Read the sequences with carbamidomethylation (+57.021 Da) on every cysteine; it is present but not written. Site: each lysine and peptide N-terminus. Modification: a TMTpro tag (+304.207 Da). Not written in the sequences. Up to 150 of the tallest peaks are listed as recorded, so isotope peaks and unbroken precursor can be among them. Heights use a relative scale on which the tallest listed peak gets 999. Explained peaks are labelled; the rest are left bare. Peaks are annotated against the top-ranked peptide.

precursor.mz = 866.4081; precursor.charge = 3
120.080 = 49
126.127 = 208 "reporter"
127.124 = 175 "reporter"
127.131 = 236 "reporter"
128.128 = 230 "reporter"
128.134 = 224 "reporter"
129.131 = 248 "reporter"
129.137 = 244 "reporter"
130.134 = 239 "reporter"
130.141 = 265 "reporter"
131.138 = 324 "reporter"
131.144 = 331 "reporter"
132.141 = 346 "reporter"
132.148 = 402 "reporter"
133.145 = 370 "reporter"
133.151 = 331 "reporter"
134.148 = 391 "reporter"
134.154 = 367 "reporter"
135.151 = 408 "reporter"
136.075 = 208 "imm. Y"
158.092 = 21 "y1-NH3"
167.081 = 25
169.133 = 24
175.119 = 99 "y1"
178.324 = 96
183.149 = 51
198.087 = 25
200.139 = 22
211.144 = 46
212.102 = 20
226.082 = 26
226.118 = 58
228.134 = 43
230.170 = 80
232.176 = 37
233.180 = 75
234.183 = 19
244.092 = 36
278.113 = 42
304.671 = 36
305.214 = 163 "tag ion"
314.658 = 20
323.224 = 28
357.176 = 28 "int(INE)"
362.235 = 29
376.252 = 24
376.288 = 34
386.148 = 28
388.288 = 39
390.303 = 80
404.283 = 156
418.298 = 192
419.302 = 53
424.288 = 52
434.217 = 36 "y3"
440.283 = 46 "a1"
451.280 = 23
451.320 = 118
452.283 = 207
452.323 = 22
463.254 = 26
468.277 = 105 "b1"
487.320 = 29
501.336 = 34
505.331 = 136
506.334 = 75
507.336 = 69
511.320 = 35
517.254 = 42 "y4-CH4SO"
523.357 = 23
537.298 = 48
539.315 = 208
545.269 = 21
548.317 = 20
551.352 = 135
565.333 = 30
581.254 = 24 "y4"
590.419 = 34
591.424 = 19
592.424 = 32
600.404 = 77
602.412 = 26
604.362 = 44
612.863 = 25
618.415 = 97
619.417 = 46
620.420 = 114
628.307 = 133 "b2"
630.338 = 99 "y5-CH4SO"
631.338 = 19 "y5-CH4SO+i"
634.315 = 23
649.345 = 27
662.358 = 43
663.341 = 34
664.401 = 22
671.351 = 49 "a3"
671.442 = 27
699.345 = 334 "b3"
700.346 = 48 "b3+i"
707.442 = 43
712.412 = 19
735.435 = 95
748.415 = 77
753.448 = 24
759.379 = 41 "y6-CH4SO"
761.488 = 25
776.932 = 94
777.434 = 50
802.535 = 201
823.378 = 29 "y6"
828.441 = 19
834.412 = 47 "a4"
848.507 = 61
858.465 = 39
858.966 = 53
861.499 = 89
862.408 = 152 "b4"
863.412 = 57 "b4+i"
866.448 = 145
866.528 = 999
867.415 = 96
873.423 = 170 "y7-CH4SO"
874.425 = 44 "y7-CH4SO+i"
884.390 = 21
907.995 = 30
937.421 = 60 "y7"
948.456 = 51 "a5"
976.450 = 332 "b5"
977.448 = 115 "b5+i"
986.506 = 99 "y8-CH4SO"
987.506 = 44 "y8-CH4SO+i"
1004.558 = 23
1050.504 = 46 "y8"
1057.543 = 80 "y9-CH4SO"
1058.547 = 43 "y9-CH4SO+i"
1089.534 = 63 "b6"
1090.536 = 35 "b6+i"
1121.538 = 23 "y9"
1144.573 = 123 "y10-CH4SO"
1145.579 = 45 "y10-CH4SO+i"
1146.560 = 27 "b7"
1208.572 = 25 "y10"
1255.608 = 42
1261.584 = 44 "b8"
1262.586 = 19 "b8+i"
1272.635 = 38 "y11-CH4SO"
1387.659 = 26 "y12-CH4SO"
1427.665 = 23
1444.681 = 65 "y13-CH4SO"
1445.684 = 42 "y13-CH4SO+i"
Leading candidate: YCAYNIGDQSAINELM(+15.99)QMR
Conf.: 90%
Runners-up: YCAYNIGDQSAINELMQM(+15.99)R (5%)
Same sequence; the site is what is uncertain.
Mods: oxidation on M16
Calculated mass: 2596.2045 Da
Bonds covered: 16 of 18
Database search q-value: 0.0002
Protein match: Signal recognition particle subunit SRP68 (SRP68, Q9UHB9)
Position in protein: 246-264
Organism: Homo sapiens
Order taken from the database: E14-L15, Q17-M18

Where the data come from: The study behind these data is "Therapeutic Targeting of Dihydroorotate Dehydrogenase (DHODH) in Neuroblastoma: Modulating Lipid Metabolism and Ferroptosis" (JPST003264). Sample from Homo sapiens. Conditions of this sample: strain: SK-N-BE(2)C; material: cells; medium: DMEM with 10% fetal bovine serum; mixed conditions: Regorafenib vs DMSO vehicle, DHODH shRNA knockdown vs LacZ control; fraction: fraction 7. The proteins were cleaved with trypsin. Peptides were fragmented with HCD and the spectra were recorded on Orbitrap Fusion Lumos.